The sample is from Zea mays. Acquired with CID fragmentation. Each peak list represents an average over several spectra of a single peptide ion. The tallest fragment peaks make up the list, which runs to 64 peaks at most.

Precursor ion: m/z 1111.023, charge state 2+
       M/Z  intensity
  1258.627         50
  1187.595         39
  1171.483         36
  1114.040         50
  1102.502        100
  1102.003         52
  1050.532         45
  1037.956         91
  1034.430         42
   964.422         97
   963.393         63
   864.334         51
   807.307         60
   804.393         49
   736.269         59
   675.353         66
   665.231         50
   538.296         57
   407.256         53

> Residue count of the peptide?
Length: 19 residues.

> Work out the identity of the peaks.
407.26 -> y3, 538.30 -> y4, 675.35 -> y5, 804.39 -> y6, 1050.53 -> y8, 1187.60 -> y9, 1258.63 -> y10, 665.23 -> b5, 736.27 -> b6, 807.31 -> b7, 864.33 -> b8, 963.39 -> b9, 1034.43 -> b10, 1171.48 -> b11, 964.42 -> b17++, 1037.96 -> b18++, 1102.00 -> p-H2O++, 1102.50 -> p-NH3++

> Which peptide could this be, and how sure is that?
YENEEAAGVAHFVEHMLFK [secure, 99%]

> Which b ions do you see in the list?
b5, b6, b7, b8, b9, b10, b11, b17 and b18.

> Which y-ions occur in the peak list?
y3, y4, y5, y6, y8, y9 and y10.